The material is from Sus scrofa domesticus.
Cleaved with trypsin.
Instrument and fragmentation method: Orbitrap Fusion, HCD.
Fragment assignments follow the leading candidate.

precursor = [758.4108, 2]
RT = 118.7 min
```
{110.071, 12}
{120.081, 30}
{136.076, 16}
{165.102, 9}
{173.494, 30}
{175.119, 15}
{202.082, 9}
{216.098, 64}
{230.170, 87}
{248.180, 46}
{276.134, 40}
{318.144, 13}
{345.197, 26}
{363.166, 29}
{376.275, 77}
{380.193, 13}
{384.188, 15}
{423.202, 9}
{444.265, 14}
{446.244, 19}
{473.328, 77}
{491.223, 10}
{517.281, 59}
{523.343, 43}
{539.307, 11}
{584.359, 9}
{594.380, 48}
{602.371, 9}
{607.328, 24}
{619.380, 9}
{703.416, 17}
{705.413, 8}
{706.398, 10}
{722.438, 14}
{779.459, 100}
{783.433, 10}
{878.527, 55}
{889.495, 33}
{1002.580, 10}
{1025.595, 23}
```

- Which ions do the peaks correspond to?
  376.275 (y1), 523.343 (y2), 594.380 (y3), 722.438 (y4), 779.459 (y5), 878.527 (y6), 1025.595 (y7), 216.098 (b2), 363.166 (b3), 491.223 (b4), 705.413 (y4-17), 276.134 (int. FQ), 423.202 (int. FQF), 120.081 (Imm-F), 230.170 (cleaved tag)

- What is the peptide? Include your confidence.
  TNFQFVGQAFK[+229.1629]
ID confidence: 0.99

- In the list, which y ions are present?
  y1, y2, y3, y4, y5, y6 and y7.

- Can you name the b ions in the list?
  b2, b3 and b4.

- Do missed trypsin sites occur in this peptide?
  No site was missed.